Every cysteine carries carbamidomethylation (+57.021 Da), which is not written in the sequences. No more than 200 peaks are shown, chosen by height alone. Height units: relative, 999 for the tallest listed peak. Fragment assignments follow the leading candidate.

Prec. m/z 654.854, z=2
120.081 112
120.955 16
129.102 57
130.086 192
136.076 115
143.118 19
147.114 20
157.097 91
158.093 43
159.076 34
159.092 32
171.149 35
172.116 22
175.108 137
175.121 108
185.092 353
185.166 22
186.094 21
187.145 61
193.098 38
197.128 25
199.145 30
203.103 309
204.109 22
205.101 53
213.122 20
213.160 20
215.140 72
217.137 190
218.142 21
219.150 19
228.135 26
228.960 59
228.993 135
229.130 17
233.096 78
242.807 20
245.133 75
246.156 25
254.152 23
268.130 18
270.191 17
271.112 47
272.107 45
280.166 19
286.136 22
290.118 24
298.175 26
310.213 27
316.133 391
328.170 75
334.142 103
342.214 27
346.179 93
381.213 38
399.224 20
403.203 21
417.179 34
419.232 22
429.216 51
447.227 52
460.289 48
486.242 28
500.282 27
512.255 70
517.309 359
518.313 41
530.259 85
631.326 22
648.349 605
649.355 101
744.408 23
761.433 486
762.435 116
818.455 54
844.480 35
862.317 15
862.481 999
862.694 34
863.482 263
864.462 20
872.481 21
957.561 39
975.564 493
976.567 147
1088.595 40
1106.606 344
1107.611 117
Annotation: {"175.12": "y1", "246.16": "y2", "460.29": "y4", "517.31": "y5", "648.35": "y6", "761.43": "y7", "862.48": "y8", "975.56": "y9", "1106.61": "y10", "203.10": "b2", "334.14": "b3", "447.23": "b4", "158.09": "y1-NH3", "229.13": "y2-NH3", "342.21": "y3-NH3", "500.28": "y5-NH3", "631.33": "y6-NH3", "744.41": "y7-NH3", "957.56": "y9-H2O", "1088.60": "y10-H2O", "185.09": "b2-H2O", "316.13": "b3-H2O", "429.22": "b4-H2O", "530.26": "b5-H2O", "175.11": "a2", "419.23": "a4", "159.08": "GT internal", "187.15": "LT-CO internal", "197.13": "LT-H2O internal", "205.10": "TM-CO internal", "215.14": "LT internal", "217.14": "ML-CO internal", "233.10": "TM internal", "245.13": "ML internal", "272.11": "MGT-H2O internal", "290.12": "MGT internal", "328.17": "TML-H2O internal", "346.18": "TML internal", "403.20": "TIMG internal", "186.09": "b2-H2O 13C", "218.14": "ML-CO internal 13C", "518.31": "y5 13C", "649.36": "y6 13C", "762.44": "y7 13C", "863.48": "y8 13C", "976.57": "y9 13C", "1107.61": "y10 13C"}
Proposed sequence: TTMLTIMGTLAR, probability 99%
Modifications: none | Bond coverage: 9 of 11 | Residues whose order the peaks leave open: T9-L10

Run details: Sample details: organism: Metallosphaera javensis; material: whole cells; treatment: none (host monoculture). The proteins underwent trypsin digestion. Peptides were fragmented with HCD and the spectra were recorded on Orbitrap Exploris 480.